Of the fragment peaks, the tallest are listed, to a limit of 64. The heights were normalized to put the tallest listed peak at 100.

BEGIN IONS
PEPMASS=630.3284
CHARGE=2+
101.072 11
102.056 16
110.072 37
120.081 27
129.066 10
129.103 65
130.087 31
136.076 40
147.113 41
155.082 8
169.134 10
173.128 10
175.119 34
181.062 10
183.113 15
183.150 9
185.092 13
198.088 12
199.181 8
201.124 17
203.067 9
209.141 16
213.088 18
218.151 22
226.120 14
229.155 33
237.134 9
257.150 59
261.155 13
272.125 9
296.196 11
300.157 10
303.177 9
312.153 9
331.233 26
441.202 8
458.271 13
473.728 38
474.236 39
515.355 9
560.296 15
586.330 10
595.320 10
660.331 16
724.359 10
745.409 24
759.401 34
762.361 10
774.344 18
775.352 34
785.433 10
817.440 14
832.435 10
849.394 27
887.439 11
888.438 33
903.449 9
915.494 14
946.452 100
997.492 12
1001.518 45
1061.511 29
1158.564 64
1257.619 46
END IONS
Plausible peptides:
  LSLPSSDGTSPAK, 99%
PTMs: none
Elemental formula: C53H90N14O21
Precursor mass error: +1.4 ppm
Backbone bonds with an ion: 7 of 12
From protein: Major vault protein, putative (Tb10.70.0520, Q38AX5)
Residues: 508-520
Organism: Trypanosoma brucei
Identified fragments:
946.452  y10
129.103  y1-H2O
147.113  y1
473.728  y10^2
130.087  y1-NH3
849.394  y9
218.151  y2
201.124  b2
183.113  b2-H2O
560.296  y6
296.196  b3-H2O
762.361  y8
173.128  a2
272.125  int. PSS

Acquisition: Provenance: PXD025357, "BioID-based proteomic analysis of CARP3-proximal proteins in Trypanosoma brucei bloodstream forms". In terms of species, the sample is from Trypanosoma brucei. Sample conditions: material: cells; time: bloodstream form. Enzyme used for proteolysis: trypsin. Acquisition was done on Q Exactive. Multiply charged fragments may be listed at their singly charged m/z, since the data were charge-deconvoluted.